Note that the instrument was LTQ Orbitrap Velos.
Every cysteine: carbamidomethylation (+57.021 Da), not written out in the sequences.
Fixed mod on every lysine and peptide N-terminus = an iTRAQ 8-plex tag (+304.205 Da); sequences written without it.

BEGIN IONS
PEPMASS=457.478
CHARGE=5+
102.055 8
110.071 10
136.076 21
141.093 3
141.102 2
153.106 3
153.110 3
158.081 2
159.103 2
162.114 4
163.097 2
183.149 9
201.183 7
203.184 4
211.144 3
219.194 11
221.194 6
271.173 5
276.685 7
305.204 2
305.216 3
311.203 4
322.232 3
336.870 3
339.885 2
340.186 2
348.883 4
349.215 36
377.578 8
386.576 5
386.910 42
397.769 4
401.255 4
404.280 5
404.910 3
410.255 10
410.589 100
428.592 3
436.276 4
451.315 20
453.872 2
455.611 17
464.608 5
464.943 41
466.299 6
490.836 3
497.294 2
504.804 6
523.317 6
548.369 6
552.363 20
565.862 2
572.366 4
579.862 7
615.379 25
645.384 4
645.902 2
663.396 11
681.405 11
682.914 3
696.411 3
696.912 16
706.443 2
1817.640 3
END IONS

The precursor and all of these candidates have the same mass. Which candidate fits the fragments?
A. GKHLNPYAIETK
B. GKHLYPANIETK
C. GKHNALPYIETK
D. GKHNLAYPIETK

D

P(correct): 99%
Fragment ions:
410.589	b6³⁺
386.910	b5³⁺
464.943	b7³⁺
349.215	b4³⁺
615.379	b6²⁺
136.076	imm. Y
451.315	y1
552.363	y2
696.912	b7²⁺
681.405	y3
663.396	y3-H2O
110.071	imm. H
183.149	int PI-CO
102.055	imm. E
276.685	y2²⁺
579.862	b5²⁺
523.317	b4²⁺
466.299	b3²⁺
397.769	b2²⁺
311.203	b3³⁺
211.144	int PI
305.216	tag ion
497.294	b8³⁺
340.186	int PIE
453.872	p-H2O⁵⁺